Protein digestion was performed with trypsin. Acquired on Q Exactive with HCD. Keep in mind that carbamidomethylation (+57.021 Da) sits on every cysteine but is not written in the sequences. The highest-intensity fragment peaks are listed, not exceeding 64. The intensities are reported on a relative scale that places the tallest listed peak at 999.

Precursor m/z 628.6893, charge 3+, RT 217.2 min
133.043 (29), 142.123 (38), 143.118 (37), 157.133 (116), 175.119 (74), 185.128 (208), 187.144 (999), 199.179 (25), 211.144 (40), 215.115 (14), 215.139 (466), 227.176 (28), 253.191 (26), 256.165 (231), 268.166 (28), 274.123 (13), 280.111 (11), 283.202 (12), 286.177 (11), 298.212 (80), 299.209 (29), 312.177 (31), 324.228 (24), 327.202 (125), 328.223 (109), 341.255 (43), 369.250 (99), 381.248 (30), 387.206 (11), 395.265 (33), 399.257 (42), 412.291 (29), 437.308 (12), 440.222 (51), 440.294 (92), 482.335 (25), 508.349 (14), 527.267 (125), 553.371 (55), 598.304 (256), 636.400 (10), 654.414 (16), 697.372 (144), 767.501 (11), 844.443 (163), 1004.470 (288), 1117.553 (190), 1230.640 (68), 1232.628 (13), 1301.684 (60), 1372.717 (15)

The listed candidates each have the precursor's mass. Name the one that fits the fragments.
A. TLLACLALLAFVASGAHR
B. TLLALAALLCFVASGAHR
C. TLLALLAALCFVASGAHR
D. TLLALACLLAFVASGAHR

B = TLLALAALLCFVASGAHR. Matched b and y ions by option: 9 for A, 16 for B, 13 for C and 11 for D.

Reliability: 0.99
Assigned peaks: 133.04 (Imm-C(cam)), 157.13 (int. LA-CO), 175.12 (y1), 185.13 (int. LA), 187.14 (a2), 199.18 (int. LL-CO), 215.14 (b2), 227.18 (int. LL), 256.17 (int. ALA), 274.12 (int. LC), 298.21 (int. LLA), 312.18 (y2), 327.20 (int. ALAA), 328.22 (b3), 369.25 (int. LALA), 381.25 (b4-H2O), 387.21 (int. LLC), 399.26 (b4), 527.27 (y5), 598.30 (y6), 636.40 (b7-H2O), 654.41 (b7), 697.37 (y7), 767.50 (b8), 844.44 (y8), 1004.47 (y9), 1117.55 (y10), 1230.64 (y11), 1301.68 (y12), 1372.72 (y13)